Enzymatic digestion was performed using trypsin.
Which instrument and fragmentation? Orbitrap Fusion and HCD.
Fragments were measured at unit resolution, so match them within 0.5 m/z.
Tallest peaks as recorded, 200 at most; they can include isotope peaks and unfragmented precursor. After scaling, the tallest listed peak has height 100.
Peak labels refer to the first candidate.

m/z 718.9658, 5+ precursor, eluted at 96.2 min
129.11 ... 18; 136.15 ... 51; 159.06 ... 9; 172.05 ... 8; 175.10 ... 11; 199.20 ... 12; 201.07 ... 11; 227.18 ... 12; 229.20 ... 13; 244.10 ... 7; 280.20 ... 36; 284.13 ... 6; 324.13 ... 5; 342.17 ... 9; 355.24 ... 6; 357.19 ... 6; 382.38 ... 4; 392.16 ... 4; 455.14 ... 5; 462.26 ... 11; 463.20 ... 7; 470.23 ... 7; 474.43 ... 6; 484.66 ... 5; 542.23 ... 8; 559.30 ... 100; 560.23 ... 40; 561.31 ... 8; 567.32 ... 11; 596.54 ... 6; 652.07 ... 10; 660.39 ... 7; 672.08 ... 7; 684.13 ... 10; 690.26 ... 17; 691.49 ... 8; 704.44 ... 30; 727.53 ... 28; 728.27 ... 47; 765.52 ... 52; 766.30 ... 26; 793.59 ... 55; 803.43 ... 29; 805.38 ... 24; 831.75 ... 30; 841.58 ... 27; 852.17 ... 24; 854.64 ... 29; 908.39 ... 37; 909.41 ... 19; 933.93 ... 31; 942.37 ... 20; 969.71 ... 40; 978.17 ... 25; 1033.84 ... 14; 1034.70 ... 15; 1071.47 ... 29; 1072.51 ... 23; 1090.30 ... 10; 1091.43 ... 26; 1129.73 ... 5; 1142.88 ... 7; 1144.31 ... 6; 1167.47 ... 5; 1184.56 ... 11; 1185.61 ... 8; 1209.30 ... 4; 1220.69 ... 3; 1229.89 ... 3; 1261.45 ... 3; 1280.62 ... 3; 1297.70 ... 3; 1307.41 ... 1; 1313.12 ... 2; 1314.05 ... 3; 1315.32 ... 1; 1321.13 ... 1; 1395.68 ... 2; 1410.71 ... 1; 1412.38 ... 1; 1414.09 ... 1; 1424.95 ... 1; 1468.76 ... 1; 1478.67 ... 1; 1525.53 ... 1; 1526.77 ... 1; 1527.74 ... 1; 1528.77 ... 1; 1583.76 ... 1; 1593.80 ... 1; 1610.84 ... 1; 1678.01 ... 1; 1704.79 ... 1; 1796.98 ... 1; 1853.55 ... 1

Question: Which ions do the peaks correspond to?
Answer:
| m/z | ion |
|---|---|
| 175.10 | y1 +R |
| 462.26 | y3 +WT |
| 559.30 | y4 +P |
| 280.20 | y4(2+) |
| 690.26 | y5 +M |
| 793.59 | y6 +C |
| 908.39 | y7 +D |
| 1071.47 | y8 +Y |
| 1184.56 | y9 +L |
| 1297.70 | y10 +L |
| 1410.71 | y11 +L |
| 942.37 | y15(2+) |
| 229.20 | b2 +LD |
| 805.38 | b14(2+) |
| 854.64 | b15(2+) +V |
| 969.71 | b17(2+) +TE |
| 1033.84 | b18(2+) +K |
| 1091.43 | b19(2+) +D |
| 765.52 | b20(3+) +L |
| 803.43 | b21(3+) +L |
| 542.23 | y4-NH3 |
| 1167.47 | y9-NH3 |
| 1280.62 | y10-NH3 |
| 201.07 | a2 |
| 136.15 | Y immonium |
| 159.06 | W immonium |
| 560.23 | y4 13C |
| 909.41 | y7 13C |
| 1072.51 | y8 13C |
| 1185.61 | y9 13C |

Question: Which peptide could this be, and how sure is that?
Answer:
#1 LDGGRQQWRPVLMAVTEKDLLLYDCMPWTR [almost certain]

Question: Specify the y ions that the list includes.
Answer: y1, y3, y4, y5, y6, y7, y8, y9, y10, y11 and y15.